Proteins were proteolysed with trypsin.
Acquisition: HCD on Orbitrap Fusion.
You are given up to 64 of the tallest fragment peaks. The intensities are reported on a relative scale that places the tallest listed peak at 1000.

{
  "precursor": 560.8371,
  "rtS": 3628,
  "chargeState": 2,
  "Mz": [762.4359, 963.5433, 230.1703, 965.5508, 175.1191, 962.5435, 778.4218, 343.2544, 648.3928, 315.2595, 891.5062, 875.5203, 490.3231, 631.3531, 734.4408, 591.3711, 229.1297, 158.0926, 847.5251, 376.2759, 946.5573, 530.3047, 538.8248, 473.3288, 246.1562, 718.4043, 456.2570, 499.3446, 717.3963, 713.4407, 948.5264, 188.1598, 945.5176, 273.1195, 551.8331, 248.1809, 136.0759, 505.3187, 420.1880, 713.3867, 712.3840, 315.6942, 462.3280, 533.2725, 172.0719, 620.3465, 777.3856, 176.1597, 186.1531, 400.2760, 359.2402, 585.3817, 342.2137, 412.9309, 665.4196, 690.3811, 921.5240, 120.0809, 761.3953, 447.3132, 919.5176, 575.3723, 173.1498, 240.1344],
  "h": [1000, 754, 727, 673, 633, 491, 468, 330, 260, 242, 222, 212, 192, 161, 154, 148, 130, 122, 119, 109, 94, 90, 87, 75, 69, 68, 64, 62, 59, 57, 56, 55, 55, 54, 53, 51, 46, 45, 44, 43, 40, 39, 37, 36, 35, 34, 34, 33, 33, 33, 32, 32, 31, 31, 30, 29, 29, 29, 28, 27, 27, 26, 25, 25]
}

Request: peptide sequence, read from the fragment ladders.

For precursor m/z 560.8371 and charge 2+: neutral mass 1119.660 Da.

Here is the y series, read from the C-terminus and starting from water plus a proton (19.018):
y1 175.1191: +156.1013 = R
y2 246.1562: +71.0371 = A
y3 359.2402: +113.0840 = L/I
y5 530.3047: +171.0645 = tentatively G + N, order unknown
y6 631.3531: +101.0484 = T
y7 778.4218: +147.0687 = F
MH+ minus the last y ion: 342.25 = L/I with the terminal +229.16

We read the b series from the N-terminus, starting from a proton (1.007):
b1 343.2544: +342.2471 = L/I with the terminal +229.16
b2 490.3231: +147.0687 = F
b3 591.3711: +101.0480 = T
b4 648.3928: +57.0217 = G
b5 762.4359: +114.0431 = N
b6 875.5203: +113.0844 = L/I
b7 946.5573: +71.0370 = A
Last b -> MH+ - H2O (whole peptide): 156.10 = R

Result: [TMT6plex]-LFTGNIAR, 1119.660 Da (calculated). The steps do not tell L from I, so the letters chosen there are not shown by the ladders.

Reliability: secure, 99%
Labelled peaks: {"120.0809": "Imm-F", "158.0926": "y1-NH3", "172.0719": "int. GN", "175.1191": "y1", "229.1297": "y2-NH3", "230.1703": "whole tag", "246.1562": "y2", "273.1195": "int. TGN", "315.2595": "a1", "342.2137": "y3-NH3", "343.2544": "b1", "359.2402": "y3", "420.1880": "int. FTGN", "456.2570": "y4-NH3", "462.3280": "a2", "490.3231": "b2", "530.3047": "y5", "551.8331": "precursor-H2O(2+)", "591.3711": "b3", "631.3531": "y6", "648.3928": "b4", "734.4408": "a5", "761.3953": "y7-NH3", "762.4359": "b5", "778.4218": "y7", "847.5251": "a6", "875.5203": "b6", "946.5573": "b7"}